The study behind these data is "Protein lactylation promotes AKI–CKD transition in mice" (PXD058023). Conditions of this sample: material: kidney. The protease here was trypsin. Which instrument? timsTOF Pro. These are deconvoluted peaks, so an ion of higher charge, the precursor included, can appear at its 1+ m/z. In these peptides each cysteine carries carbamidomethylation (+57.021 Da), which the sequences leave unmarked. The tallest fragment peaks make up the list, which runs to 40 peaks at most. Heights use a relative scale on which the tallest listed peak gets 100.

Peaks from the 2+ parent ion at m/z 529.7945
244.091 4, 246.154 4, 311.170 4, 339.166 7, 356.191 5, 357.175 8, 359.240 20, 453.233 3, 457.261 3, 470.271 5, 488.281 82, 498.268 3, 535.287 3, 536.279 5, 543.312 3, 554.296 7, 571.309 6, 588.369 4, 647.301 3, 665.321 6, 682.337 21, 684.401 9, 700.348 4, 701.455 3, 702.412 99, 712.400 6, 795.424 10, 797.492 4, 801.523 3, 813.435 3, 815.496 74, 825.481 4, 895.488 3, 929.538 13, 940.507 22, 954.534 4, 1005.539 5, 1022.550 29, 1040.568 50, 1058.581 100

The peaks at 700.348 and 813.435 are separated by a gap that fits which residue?
Observed 113.087, residue mass 113.084, matched to leucine or isoleucine (L/I).

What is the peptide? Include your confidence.
ENLK[hydroxyisobutyryl]EIAR
Estimated confidence: 0.90
Not ruled out: none in contention

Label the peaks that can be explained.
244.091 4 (b2), 246.154 4 (y2), 311.170 4 (n/a), 339.166 7 (b3-H2O), 356.191 5 (n/a), 357.175 8 (b3), 359.240 20 (y3), 453.233 3 (n/a), 457.261 3 (int(LK[hydroxyisobutyryl]E)), 470.271 5 (y4-H2O), 488.281 82 (y4), 498.268 3 (n/a), 535.287 3 (n/a), 536.279 5 (n/a), 543.312 3 (a4), 554.296 7 (n/a), 571.309 6 (b4), 588.369 4 (n/a), 647.301 3 (n/a), 665.321 6 (n/a), 682.337 21 (b5-H2O), 684.401 9 (y5-H2O), 700.348 4 (b5), 701.455 3 (n/a), 702.412 99 (y5), 712.400 6 (n/a), 795.424 10 (b6-H2O), 797.492 4 (y6-H2O), 801.523 3 (n/a), 813.435 3 (b6), 815.496 74 (y6), 825.481 4 (n/a), 895.488 3 (n/a), 929.538 13 (y7), 940.507 22 (n/a), 954.534 4 (n/a), 1005.539 5 (n/a), 1022.550 29 (n/a), 1040.568 50 (n/a), 1058.581 100 (precursor)

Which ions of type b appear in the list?
b2, b3, b4, b5 and b6.

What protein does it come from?
Methylmalonate-semialdehyde/malonate-semialdehyde dehydrogenase [acylating], mitochondrial (Aldh6a1, Q9EQ20), residues 114 to 121.

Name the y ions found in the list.
y2, y3, y4, y5, y6 and y7.